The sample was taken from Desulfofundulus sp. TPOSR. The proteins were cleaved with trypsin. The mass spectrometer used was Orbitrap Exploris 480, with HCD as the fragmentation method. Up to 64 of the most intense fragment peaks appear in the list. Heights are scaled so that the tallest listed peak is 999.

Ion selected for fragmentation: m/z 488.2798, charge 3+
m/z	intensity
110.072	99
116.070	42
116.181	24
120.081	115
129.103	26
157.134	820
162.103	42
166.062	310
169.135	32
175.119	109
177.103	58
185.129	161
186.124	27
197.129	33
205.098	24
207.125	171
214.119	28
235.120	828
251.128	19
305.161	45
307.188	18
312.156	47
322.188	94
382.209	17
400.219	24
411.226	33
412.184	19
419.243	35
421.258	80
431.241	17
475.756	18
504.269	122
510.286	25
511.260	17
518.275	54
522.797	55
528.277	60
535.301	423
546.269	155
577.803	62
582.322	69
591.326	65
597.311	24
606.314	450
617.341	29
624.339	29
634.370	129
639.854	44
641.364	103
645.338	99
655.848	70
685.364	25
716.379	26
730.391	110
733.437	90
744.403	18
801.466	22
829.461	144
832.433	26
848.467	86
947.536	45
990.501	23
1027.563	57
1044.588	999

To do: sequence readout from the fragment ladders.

From precursor m/z 488.2798 and charge 3+, the neutral mass comes to 1461.818 Da.

The y series goes from the C-terminus, and its starting value is water plus a proton (19.018):
y1 175.119: +156.101 = R
y2 322.188: +147.069 = F
y3 421.258: +99.070 = V
y4 535.301: +114.043 = N
y5 634.370: +99.069 = V
y6 733.437: +99.067 = V
y7 848.467: +115.030 = D
y8 947.536: +99.069 = V
y9 1044.588: +97.052 = P
MH+ exceeds the last y ion by 418.24, corresponding to residues left unassigned

b ions in order from the N-terminus, measured from a proton (1.007):
b2 185.129: +184.122 = a gap consistent with A + L/I
b4 419.243: +234.114 = a gap consistent with A + Y, or F + S, or H + P
b(n) 730.391: +311.148 = residues left unassigned
b(n) 829.461: +99.070 = V

That gives [184.122 Da][234.114 Da]PVDVVNVFR; these steps do not settle the rest.

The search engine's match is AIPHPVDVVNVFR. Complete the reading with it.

The gap of 184.122 is AI, calculated 184.121.
The gap of 234.114 is PH, calculated 234.112.
Whole peptide: calculated 1461.809 Da, measured 1461.818.

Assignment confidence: very high
Explained peaks: y1 (175.119) | y2 (322.188) | y3 (421.258) | y4 (535.301) | y5 (634.370) | y6 (733.437) | y7 (848.467) | y8 (947.536) | y9 (1044.588) | y9²⁺ (522.797) | y10²⁺ (591.326) | y11²⁺ (639.854) | b2 (185.129) | b4 (419.243) | b7 (730.391) | b8 (829.461) | y2-NH3 (305.161) | y4-NH3 (518.275) | y5-NH3 (617.341) | y9-NH3 (1027.563) | y10-H2O²⁺ (582.322) | a2 (157.134) | a8 (801.466) | int. PV-CO (169.135) | int. VN-CO (186.124) | int. PV (197.129) | int. PH-CO (207.125) | int. VN (214.119) | int. PH (235.120) | int. PVD (312.156) | int. PVDV (411.226) | int. PHPV (431.241) | int. PHPVD (546.269) | int. PVDVVN (624.339) | int. PHPVDV (645.338) | H immonium (110.072) | F immonium (120.081)